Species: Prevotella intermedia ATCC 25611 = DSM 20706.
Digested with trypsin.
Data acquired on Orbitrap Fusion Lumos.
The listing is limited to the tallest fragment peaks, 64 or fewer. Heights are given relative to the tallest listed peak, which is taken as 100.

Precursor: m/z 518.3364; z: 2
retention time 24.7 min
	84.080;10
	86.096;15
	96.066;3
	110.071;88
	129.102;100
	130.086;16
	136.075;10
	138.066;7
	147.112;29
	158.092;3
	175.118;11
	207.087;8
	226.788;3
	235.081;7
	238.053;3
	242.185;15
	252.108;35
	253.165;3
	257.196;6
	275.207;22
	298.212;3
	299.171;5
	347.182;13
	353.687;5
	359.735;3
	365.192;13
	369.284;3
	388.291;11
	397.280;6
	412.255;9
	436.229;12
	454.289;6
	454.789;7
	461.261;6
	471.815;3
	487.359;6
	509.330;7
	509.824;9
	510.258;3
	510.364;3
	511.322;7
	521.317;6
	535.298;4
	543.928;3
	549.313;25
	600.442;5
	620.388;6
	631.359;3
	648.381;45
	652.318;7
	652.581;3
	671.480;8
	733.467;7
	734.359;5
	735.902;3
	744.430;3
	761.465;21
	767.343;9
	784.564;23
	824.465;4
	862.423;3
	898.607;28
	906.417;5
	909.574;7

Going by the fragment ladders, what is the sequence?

The precursor m/z of 518.3364 at charge 2+ translates to a neutral mass of 1034.658 Da.

y-ion series, C-terminus onward, starting at 19.018 (water plus a proton):
y1 147.112: +128.094 = K
y2 275.207: +128.095 = K
y3 388.291: +113.084 = L/I
y4 487.359: +99.068 = V
y5 600.442: +113.083 = L/I
y6 671.480: +71.038 = A
y7 784.564: +113.084 = L/I
y8 898.607: +114.043 = N
From the last y ion to the whole peptide (MH+): 137.06 = H

b-ion ladder, read starting at the N-terminus, from a single proton (1.007):
b2 252.108: +251.101 = perhaps H + N (order unknown)
b3 365.192: +113.084 = L/I
b4 436.229: +71.037 = A
b5 549.313: +113.084 = L/I
b6 648.381: +99.068 = V
b7 761.465: +113.084 = L/I
Gap between the last b ion and the whole peptide (MH+, less water): 256.19 = a mass that would fit K + K

Peptide: HNLALVLKK | calculated mass: 1034.660 Da. The ladders do not distinguish L from I.

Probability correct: 0.99
Fragment ions: immonium K-NH3 = 84.080, immonium L/I = 86.096, immonium H = 110.071, y1-H2O = 129.102, y1-NH3 = 130.086, y1 = 147.112, b2-NH3 = 235.081, int. LK = 242.185, b2 = 252.108, y2-H2O = 257.196, y2 = 275.207, int. LAL = 298.212, int. NLA = 299.171, b3-H2O = 347.182, b3 = 365.192, y3 = 388.291, int. LALV = 397.280, int. NLAL = 412.255, b4 = 436.229, y4 = 487.359, precursor-H2O++ = 509.330, precursor-NH3++ = 509.824, a5 = 521.317, b5 = 549.313, y5 = 600.442, a6 = 620.388, b6-NH3 = 631.359, b6 = 648.381, y6 = 671.480, a7 = 733.467, b7 = 761.465, y7 = 784.564, y8 = 898.607
Likely interfering peptide: IRDWYQR/2 at m/z 518.77, with y1 = 175.118, y4 = 652.318, b5 = 734.359, y5 = 767.343, b6 = 862.423